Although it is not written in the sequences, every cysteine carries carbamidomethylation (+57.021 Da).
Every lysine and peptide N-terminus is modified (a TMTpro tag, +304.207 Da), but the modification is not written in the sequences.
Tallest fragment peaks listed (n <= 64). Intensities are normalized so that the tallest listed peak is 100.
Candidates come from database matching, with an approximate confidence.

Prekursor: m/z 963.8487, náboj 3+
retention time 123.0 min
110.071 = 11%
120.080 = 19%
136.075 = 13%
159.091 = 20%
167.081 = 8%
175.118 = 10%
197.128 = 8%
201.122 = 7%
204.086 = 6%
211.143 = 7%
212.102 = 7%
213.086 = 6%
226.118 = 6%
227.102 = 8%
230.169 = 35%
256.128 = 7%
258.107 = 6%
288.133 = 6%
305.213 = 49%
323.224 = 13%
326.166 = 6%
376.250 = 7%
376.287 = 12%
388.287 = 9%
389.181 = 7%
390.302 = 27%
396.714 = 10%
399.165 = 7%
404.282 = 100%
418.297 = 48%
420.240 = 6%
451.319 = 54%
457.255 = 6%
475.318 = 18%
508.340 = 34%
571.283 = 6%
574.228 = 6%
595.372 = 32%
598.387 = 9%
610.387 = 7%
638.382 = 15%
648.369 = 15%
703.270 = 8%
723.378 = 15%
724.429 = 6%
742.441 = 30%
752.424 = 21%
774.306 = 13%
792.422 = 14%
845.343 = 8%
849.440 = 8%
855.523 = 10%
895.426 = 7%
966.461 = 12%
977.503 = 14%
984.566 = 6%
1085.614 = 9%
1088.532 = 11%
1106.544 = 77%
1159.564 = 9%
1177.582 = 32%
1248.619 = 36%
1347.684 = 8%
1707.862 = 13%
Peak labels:
| m/z | ion |
|---|---|
| 451.319 | y1 +K |
| 508.340 | y2 +G |
| 595.372 | y3 +S |
| 742.441 | y4 +F |
| 855.523 | y5 +I |
| 984.566 | y6 +E |
| 1085.614 | y7 +T |
| 404.282 | b1 +V |
| 648.369 | b3 +PM[Oxidation] |
| 792.422 | b5 +GS |
| 849.440 | b6 +G |
| 977.503 | b7 +Q |
| 1106.544 | b8 +E |
| 1177.582 | b9 +A |
| 1248.619 | b10 +A |
| 1347.684 | b11 +V |
| 724.429 | y4-H2O |
| 1088.532 | b8-H2O |
| 1159.564 | b9-H2O |
| 376.287 | a1 |
| 201.122 | int. VT |
| 258.107 | int. QE |
| 288.133 | int. TW |
| 389.181 | int. TWT |
| 574.228 | int. PM[Oxidation]GSGQ |
| 120.080 | imm. F |
| 159.091 | imm. W |
| 305.213 | cleaved tag |
Top hit: VPM[Oxidation]GSGQEAAVAVTWTEIFSGK
Confidence: 0.99
Formula: C117[13C]14H207N27[15N]4O39S; Explained intensity: 60%; Bond coverage: 16 of 21; Order taken from the database: P2-M3, G4-S5, A12-W15

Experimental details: The biological source of the sample is Mus musculus. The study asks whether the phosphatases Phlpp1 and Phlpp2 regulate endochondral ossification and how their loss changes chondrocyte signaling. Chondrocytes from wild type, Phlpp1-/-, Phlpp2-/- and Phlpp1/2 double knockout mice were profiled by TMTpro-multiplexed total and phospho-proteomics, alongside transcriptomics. Sample details: material: chondrocytes; extract: total protein (unenriched); fraction: 11. Digestion was done with trypsin. The instrument used was Orbitrap Fusion Lumos.